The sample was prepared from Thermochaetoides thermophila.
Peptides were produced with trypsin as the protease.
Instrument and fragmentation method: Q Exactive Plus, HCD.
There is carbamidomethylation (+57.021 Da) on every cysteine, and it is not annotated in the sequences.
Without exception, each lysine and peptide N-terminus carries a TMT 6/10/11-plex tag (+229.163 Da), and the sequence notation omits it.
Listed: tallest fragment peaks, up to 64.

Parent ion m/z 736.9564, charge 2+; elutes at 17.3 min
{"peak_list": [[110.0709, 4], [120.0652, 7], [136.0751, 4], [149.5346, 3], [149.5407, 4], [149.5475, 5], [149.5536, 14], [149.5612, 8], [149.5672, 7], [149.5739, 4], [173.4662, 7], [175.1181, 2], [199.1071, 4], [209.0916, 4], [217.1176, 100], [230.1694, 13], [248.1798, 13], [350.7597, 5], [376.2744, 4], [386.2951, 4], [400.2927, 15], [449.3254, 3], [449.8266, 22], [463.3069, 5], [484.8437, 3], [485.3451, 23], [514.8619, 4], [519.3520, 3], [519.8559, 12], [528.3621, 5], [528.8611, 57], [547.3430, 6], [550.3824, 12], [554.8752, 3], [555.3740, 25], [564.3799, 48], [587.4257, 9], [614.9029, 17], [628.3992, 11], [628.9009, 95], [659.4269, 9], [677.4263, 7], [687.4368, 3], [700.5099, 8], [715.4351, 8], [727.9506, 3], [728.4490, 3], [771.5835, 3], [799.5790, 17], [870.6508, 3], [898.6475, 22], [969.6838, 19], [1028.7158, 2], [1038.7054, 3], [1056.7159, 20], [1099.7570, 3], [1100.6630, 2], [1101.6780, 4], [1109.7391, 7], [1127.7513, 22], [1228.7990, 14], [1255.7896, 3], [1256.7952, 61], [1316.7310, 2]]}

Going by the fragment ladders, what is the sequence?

For precursor m/z 736.9564 and charge 2+: neutral mass 1471.898 Da.

With a proton (1.007) as the starting point, the b ladder from the N-terminus reads:
b1 587.4257: +586.4184 = K(+229.16) with the terminal +229.16
b2 700.5099: +113.0842 = L/I
b3 799.5790: +99.0691 = V
b4 898.6475: +99.0685 = V
b5 969.6838: +71.0363 = A
b6 1056.7159: +87.0321 = S
b7 1127.7513: +71.0354 = A
b8 1256.7952: +129.0439 = E
From the final b ion to the full peptide (MH+, water subtracted): 198.10 = a mass that would fit P + T

Result: KLVVASAE[198.10 Da], incomplete where a mass is shown. Leu and Ile weigh the same, so both are written L.

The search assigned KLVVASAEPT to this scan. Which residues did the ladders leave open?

198.10 = PT (calculated 198.100)
Peptide mass: 1471.902 Da (calculated).

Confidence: 99%
Assigned peaks: y1 at 120.0652, y2 at 217.1176, b1 at 587.4257, b2 at 700.5099, b3 at 799.5790, b4 at 898.6475, b5 at 969.6838, b5++ at 485.3451, b6 at 1056.7159, b6++ at 528.8611, b7 at 1127.7513, b7++ at 564.3799, b8 at 1256.7952, b8++ at 628.9009, b9++ at 677.4263, y2-H2O at 199.1071, b6-H2O at 1038.7054, b6-H2O++ at 519.8559, b7-H2O at 1109.7391, b7-H2O++ at 555.3740, a3 at 771.5835, a4 at 870.6508, a6 at 1028.7158, a7 at 1099.7570, a8 at 1228.7990, precursor-H2O++ at 727.9506, precursor-NH3++ at 728.4490, cleaved tag at 230.1694